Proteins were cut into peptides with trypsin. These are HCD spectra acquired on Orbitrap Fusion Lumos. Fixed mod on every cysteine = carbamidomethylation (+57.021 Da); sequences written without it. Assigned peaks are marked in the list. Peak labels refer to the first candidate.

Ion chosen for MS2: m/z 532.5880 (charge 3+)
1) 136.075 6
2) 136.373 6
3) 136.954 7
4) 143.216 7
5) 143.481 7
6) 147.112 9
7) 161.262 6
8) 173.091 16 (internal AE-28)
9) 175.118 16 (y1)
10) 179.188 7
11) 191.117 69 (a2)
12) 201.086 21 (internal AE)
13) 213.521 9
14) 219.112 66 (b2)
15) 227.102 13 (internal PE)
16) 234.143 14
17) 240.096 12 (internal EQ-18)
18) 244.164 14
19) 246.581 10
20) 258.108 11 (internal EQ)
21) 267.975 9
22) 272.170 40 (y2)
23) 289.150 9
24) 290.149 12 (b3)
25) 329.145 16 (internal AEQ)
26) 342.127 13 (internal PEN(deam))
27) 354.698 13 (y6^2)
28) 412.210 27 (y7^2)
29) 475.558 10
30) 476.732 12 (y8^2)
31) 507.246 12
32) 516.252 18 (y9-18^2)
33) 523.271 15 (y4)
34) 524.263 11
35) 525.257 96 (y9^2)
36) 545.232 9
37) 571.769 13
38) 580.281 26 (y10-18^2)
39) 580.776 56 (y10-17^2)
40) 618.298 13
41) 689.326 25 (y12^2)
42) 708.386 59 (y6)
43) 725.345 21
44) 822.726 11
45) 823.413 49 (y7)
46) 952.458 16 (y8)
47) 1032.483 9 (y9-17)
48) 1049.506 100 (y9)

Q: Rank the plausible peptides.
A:
1. FAAEQPEN(deam)GKNHPR - 99%

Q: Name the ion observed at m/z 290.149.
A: m/z 290.149 is labelled b3, which refers to the first 3 residues (FAA), charge 1+.

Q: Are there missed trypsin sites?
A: 1 skipped, after K10.

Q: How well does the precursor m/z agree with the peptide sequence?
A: Error -4.2 ppm vs. calculated m/z 532.5902.